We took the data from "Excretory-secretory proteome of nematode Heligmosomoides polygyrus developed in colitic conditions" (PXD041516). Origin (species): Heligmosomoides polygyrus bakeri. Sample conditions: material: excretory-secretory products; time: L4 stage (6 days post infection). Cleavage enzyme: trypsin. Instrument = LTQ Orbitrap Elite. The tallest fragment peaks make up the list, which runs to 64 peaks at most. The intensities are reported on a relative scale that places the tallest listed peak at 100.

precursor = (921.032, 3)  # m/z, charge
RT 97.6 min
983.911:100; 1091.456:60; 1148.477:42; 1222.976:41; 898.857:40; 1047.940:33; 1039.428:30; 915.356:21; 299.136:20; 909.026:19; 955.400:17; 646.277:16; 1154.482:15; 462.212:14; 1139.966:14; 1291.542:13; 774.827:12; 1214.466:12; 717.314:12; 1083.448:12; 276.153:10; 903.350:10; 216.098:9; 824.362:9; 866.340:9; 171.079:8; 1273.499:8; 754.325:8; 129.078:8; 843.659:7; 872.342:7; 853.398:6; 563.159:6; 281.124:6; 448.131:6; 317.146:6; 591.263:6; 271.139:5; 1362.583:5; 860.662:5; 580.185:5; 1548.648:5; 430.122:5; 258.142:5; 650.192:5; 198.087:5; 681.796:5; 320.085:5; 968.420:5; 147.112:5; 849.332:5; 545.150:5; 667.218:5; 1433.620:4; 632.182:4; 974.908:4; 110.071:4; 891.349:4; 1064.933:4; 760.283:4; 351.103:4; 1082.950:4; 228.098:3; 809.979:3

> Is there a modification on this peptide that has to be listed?
Yes, the peptide carries methylthio (MMTS) blocking on C5 and methylthio (MMTS) blocking on C11.

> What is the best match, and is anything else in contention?
AGSTC(+45.99)NSQGLC(+45.99)VDAAHADDVYEGEEK (0.99)

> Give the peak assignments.
| m/z | ion |
|---|---|
| 147.112 | y1 |
| 276.153 | y2 |
| 591.263 | y5 |
| 754.325 | y6 |
| 853.398 | y7 |
| 968.420 | y8 |
| 1083.448 | y9 |
| 1154.482 | y10 |
| 1291.542 | y11 |
| 646.277 | y11²⁺ |
| 1362.583 | y12 |
| 681.796 | y12²⁺ |
| 1433.620 | y13 |
| 717.314 | y13²⁺ |
| 1548.648 | y14 |
| 774.827 | y14²⁺ |
| 824.362 | y15²⁺ |
| 898.857 | y16²⁺ |
| 955.400 | y17²⁺ |
| 983.911 | y18²⁺ |
| 1047.940 | y19²⁺ |
| 1091.456 | y20²⁺ |
| 1148.477 | y21²⁺ |
| 1222.976 | y22²⁺ |
| 1273.499 | y23²⁺ |
| 849.332 | y23³⁺ |
| 216.098 | b3 |
| 317.146 | b4 |
| 580.185 | b6 |
| 667.218 | b7 |
| 258.142 | y2-H2O |
| 974.908 | y18-H2O²⁺ |
| 1039.428 | y19-NH3²⁺ |
| 1082.950 | y20-NH3²⁺ |
| 1139.966 | y21-NH3²⁺ |
| 1214.466 | y22-NH3²⁺ |
| 198.087 | b3-H2O |
| 299.136 | b4-H2O |
| 448.131 | b5-H2O |
| 563.159 | b6-NH3 |
| 650.192 | b7-NH3 |
| 915.356 | p-NH3³⁺ |
| 110.071 | immonium H |